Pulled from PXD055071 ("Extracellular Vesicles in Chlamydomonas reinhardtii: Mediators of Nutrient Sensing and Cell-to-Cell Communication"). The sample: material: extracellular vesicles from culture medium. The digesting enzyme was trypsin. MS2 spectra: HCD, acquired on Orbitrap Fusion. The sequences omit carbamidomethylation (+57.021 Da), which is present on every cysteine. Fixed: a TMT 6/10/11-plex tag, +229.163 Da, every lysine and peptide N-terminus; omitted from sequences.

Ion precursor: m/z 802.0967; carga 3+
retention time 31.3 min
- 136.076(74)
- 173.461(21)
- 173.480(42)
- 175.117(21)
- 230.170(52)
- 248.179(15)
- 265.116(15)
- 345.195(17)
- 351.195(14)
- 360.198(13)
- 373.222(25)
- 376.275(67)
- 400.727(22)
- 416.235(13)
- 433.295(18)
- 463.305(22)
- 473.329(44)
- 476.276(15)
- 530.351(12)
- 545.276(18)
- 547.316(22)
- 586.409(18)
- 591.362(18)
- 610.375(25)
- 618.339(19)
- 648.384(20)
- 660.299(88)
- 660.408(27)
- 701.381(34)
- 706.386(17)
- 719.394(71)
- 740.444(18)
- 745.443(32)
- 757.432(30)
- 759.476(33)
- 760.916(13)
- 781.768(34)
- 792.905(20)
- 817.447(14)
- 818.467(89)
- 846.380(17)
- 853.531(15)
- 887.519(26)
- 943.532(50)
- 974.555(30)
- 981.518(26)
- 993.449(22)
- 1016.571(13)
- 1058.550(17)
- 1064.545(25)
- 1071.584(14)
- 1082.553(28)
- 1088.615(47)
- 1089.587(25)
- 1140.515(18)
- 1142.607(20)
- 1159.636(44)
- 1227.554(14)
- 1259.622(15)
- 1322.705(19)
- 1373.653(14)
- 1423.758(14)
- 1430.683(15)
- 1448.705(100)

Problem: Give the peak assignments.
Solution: 175.12 -> y1 +R, 476.28 -> y4 +STL, 547.32 -> y5 +A, 660.41 -> y6 +I, 759.48 -> y7 +V, 887.52 -> y8 +Q, 974.56 -> y9 +S, 1088.62 -> y10 +N, 1159.64 -> y11 +A, 1322.71 -> y12 +Y, 1423.76 -> y13 +T, 618.34 -> b4, 719.39 -> b5 +T, 818.47 -> b6 +V, 981.52 -> b7 +Y, 1082.55 -> b8 +T, 1430.68 -> b11 +YAN, 1071.58 -> y10-NH3, 1142.61 -> y11-NH3, 701.38 -> b5-H2O, 1064.55 -> b8-H2O, 136.08 -> immonium Y, 230.17 -> cleaved tag

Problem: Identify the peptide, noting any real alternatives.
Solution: AGPYTVYTYANSQVIASTLR
P(correct): 0.99